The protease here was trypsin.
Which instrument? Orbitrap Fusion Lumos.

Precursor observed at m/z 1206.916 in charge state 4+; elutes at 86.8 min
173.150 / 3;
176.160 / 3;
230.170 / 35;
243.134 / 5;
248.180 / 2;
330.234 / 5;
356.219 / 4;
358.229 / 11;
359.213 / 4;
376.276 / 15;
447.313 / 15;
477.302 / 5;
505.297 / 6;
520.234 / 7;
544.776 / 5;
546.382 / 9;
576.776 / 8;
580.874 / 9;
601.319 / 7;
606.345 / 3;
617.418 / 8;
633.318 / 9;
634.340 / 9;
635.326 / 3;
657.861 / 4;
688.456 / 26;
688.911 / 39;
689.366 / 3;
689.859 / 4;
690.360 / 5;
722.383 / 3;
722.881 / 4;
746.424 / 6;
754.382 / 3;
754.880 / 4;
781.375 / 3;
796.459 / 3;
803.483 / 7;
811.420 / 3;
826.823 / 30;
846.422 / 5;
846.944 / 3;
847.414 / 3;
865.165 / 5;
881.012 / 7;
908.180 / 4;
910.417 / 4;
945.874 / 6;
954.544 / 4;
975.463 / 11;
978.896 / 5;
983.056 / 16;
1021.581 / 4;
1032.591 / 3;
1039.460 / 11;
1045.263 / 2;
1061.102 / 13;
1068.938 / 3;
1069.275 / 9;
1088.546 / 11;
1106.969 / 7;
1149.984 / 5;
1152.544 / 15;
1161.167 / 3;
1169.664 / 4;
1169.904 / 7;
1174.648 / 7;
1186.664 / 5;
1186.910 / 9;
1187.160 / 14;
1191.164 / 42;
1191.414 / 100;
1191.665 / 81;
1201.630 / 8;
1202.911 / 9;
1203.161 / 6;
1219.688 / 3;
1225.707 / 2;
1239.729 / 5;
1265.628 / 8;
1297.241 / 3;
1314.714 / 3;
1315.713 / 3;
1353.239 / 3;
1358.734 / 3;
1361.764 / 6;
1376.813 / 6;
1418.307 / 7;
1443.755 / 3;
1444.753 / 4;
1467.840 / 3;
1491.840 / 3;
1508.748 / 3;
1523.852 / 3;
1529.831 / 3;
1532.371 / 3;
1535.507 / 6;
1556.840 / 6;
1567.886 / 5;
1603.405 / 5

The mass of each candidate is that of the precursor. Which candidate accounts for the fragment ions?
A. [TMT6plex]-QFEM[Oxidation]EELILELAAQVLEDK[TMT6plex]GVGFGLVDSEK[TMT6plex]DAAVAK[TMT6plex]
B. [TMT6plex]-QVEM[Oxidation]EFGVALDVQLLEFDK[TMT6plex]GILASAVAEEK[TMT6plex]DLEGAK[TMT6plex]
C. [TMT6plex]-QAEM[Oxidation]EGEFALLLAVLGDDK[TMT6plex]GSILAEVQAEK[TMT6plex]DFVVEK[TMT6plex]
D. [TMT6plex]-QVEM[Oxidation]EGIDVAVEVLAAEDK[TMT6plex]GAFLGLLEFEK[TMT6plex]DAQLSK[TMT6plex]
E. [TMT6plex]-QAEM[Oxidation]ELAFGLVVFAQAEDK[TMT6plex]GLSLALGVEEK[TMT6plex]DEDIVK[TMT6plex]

A, sequence [TMT6plex]-QFEM[Oxidation]EELILELAAQVLEDK[TMT6plex]GVGFGLVDSEK[TMT6plex]DAAVAK[TMT6plex].

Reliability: 99%
What each peak is: {"y1": 376.28, "y2": 447.31, "y3": 546.38, "y4": 617.42, "y5": 688.46, "y6": 803.48, "y7++": 580.87, "y9": 1376.81, "y9++": 688.91, "y10": 1491.84, "y10++": 746.42, "y13++": 881.01, "y14++": 954.54, "y15++": 983.06, "y16++": 1032.59, "y17++": 1061.10, "y18++": 1239.73, "y18+++": 826.82, "y19++": 1297.24, "y19+++": 865.17, "y20++": 1361.76, "y20+++": 908.18, "y21++": 1418.31, "y21+++": 945.87, "y22++": 1467.84, "y22+++": 978.90, "y23+++": 1021.58, "y24+++": 1045.26, "y25+++": 1068.94, "b1": 358.23, "b2": 505.30, "b3": 634.34, "b4": 781.38, "b5": 910.42, "b6": 1039.46, "b7": 1152.54, "b8": 1265.63, "b5-CH4SO": 846.42, "b6-CH4SO": 975.46, "b7-CH4SO": 1088.55, "b8-CH4SO": 1201.63, "b9-CH4SO": 1314.71, "b10-CH4SO": 1443.76, "b11-CH4SO": 1556.84, "a1": 330.23, "a2": 477.30, "a3": 606.35, "int. ELI": 356.22, "int. DSEK[TMT6plex]": 689.37, "intact tag": 230.17, "y25+++ M+1": 1069.28, "b9-CH4SO M+1": 1315.71, "b10-CH4SO M+1": 1444.75}